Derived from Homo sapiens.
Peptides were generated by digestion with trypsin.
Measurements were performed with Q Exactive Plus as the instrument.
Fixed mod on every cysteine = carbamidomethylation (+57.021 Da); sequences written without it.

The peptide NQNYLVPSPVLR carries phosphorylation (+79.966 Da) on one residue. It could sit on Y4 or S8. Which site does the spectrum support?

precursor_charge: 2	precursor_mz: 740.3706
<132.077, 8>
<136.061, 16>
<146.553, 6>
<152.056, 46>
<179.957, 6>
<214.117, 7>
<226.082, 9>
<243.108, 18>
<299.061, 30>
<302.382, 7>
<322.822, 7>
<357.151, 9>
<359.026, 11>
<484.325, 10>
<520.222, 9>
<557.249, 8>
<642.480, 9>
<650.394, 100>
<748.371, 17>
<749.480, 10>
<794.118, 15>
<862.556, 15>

When tested against b4 at 520.222 and y6 at 748.371, the placement at S8 holds and the placement at Y4 does not. The location is S8: NQNYLVPS[Phospho]PVLR.

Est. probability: 0.99
Assignments: 226.082 is b2-NH3 | 243.108 is b2 | 357.151 is b3 | 484.325 is y4 | 520.222 is b4 | 650.394 is y6-H3PO4 | 748.371 is y6 | 862.556 is y8-H3PO4